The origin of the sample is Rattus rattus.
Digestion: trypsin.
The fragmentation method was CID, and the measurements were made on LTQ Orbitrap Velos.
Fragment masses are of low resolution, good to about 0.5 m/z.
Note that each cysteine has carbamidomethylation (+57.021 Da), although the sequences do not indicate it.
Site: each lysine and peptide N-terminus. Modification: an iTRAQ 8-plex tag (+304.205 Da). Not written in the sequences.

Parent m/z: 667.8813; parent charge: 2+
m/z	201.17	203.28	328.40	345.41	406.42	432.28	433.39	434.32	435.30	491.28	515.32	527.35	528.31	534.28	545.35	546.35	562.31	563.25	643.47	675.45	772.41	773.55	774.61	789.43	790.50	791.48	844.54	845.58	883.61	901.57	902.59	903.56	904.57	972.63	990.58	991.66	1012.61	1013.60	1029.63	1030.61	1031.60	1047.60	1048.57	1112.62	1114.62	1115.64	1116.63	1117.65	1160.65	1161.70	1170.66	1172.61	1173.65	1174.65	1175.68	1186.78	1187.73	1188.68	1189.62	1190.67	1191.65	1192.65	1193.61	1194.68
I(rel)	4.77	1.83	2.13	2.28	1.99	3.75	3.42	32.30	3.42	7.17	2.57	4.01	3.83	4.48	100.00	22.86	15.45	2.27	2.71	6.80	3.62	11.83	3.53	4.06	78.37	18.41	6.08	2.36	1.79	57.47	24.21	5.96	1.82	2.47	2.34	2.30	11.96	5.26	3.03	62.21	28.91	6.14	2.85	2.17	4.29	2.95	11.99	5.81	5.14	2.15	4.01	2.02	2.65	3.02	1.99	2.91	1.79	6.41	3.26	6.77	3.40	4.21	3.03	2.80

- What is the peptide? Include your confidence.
  1) EGALDLSGLR 99%

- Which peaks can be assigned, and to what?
  * 345.41 = y_3
* 432.28 = y_4
* 545.35 = y_5
* 773.55 = y_7
* 844.54 = y_8
* 901.57 = y_9
* 434.32 = b_1
* 491.28 = b_2
* 562.31 = b_3
* 675.45 = b_4
* 790.50 = b_5
* 903.56 = b_6
* 990.58 = b_7
* 1047.60 = b_8
* 1160.65 = b_9
* 527.35 = y_5-18
* 643.47 = y_6-17
* 883.61 = y_9-18
* 772.41 = b_5-18
* 972.63 = b_7-18
* 1029.63 = b_8-18
* 534.28 = a_3
* 435.30 = b_1 M+1
* 546.35 = y_5 M+1
* 563.25 = b_3 M+1
* 774.61 = y_7 M+1
* 791.48 = b_5 M+1
* 845.58 = y_8 M+1
* 902.59 = y_9 M+1
* 904.57 = b_6 M+1
* 1048.57 = b_8 M+1
* 1161.70 = b_9 M+1

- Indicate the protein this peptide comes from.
  Phosphoenolpyruvate carboxykinase [GTP], mitochondrial (Pck2, F1LQJ7, Rattus norvegicus), residues 606 to 615; it is shared, with other genes numbering 1.

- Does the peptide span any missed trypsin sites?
  None were missed.

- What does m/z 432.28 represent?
  The signal at m/z 432.28 is annotated y_4: the last 4 residues (SGLR), charge 1+.